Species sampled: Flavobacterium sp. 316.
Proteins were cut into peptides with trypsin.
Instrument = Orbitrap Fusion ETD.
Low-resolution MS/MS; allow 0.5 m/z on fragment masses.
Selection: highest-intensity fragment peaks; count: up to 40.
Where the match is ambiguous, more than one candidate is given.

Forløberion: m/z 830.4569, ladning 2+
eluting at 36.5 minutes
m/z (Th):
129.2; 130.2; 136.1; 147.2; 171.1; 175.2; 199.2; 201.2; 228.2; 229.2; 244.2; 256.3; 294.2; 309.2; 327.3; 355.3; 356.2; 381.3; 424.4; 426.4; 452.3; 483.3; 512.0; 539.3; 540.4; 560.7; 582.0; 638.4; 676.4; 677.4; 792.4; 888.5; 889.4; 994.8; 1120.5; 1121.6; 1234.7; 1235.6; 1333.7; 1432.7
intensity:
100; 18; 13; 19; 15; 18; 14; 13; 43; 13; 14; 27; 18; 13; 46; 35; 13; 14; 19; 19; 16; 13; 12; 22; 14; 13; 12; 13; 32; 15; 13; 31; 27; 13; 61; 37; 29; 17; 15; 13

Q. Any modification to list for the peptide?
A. No, there is none to report.

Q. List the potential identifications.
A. VKVVNPEQQVSASFK
Confidence in the match: very strong, 99%

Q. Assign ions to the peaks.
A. 129.2: y1-H2O | 147.2: y1 | 228.2: b2 | 294.2: y2 | 309.2: b3-H2O | 327.3: b3 | 381.3: y3 | 426.4: b4 | 452.3: y4 | 539.3: y5 | 540.4: b5 | 638.4: y6 | 1120.5: y10 | 1234.7: y11 | 1235.6: y11 M+1 | 1333.7: y12 | 1432.7: y13

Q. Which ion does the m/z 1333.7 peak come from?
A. The m/z 1333.7 peak is y12, meaning the last 12 residues (VNPEQQVSASFK), charge 1+.